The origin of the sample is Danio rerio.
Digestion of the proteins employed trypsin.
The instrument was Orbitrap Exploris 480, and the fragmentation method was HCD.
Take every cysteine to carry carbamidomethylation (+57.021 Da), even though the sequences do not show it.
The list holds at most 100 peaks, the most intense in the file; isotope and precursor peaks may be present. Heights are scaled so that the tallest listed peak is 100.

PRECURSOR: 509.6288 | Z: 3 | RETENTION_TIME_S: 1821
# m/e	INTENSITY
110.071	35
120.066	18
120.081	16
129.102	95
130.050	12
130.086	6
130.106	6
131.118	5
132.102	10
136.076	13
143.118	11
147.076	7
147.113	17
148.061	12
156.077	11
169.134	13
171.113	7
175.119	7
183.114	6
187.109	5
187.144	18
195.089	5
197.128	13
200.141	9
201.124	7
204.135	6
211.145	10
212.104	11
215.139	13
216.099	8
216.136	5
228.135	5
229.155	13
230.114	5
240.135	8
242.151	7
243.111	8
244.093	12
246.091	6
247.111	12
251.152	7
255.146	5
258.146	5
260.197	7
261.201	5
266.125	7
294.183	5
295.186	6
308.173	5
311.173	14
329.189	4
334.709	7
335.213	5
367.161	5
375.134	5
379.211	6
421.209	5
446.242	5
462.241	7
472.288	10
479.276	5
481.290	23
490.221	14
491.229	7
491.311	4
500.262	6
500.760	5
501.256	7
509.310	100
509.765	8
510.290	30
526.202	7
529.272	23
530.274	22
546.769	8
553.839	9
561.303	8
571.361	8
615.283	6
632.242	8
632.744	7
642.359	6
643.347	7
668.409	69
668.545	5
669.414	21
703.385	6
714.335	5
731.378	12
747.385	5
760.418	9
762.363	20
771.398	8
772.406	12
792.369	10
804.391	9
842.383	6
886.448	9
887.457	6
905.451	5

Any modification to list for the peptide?
No modifications to list.

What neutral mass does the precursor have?
1525.865 Da, i.e. (m/z − 1.00728) × 3.

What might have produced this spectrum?
KEYPNVKPVVTPR
Assignment confidence: very strong, 99%

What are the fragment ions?
mz,ion
175.119,y1
472.288,y4
571.361,y5
668.409,y6
334.709,y6++
553.839,y10++
258.146,b2
421.209,b3
731.378,b6
255.146,y2-NH3
228.135,y4-NH3++
240.135,b2-H2O
615.283,b5-NH3
136.076,Y immonium
335.213,y6++ 13C
669.414,y6 13C

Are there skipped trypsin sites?
Number missed: 1, directly after K1.